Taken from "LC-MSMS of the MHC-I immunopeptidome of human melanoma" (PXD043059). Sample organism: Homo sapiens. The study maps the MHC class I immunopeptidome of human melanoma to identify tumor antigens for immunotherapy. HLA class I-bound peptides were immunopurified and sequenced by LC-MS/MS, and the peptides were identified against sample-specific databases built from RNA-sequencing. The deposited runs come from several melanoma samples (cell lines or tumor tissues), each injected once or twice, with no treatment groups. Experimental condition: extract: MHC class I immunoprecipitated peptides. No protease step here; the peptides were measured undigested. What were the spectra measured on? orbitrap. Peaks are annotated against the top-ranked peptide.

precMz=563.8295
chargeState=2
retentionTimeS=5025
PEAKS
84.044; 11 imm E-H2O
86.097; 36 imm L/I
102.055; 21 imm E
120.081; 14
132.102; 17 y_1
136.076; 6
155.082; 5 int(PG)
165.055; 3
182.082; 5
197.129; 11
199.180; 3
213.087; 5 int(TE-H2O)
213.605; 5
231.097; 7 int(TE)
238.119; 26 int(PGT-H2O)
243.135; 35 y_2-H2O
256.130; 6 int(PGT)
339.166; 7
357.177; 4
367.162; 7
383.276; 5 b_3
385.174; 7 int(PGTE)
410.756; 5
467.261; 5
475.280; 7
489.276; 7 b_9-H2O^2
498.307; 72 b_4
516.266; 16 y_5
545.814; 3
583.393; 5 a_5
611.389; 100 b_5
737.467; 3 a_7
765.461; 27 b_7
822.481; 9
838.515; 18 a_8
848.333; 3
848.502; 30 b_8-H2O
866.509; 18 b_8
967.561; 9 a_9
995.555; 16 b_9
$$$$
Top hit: RLIDLPGTEL
Assignment confidence: 0.99
Close rivals: none
Molecular formula: C50H87N13O16
Calculated monoisotopic mass: 1125.6394 Da
Explained intensity: 84%
Protein: Rho GTPase-activating protein 19 (ARHGAP19, Q14CB8)
Position in protein: 67-76
Species: Homo sapiens
Neutral mass: 1125.644 Da
Residues the ladder does not order: R1-I3, P6-G7